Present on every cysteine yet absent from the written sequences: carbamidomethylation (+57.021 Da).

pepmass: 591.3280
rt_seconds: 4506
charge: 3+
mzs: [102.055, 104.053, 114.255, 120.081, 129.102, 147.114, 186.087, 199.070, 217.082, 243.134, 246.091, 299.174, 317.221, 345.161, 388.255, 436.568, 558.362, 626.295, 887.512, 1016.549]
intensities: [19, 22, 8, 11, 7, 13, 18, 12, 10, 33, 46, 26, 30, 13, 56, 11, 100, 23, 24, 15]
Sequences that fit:
* MNVGQILESELGLAGLK: secure
Explained intensity: 94%
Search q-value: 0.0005
Order taken from the database: M1-N2, G4-L7, S9-L11, G12-L13, G15-L16
Peak labels:
imm E	102.055
imm M	104.053
y1-H2O	129.102
y1	147.114
int. GQ	186.087
int. ES-H2O	199.070
int. ES	217.082
int. LE	243.134
b2	246.091
int. GQI	299.174
y3	317.221
b3	345.161
y4	388.255
y6	558.362
b6-NH3	626.295
y9	887.512
y10	1016.549

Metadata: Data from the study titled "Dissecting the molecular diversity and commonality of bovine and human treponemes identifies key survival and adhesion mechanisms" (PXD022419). Experimental condition: organism: Treponema pedis; material: cell pellet. Enzyme: trypsin. Acquired on Q Exactive.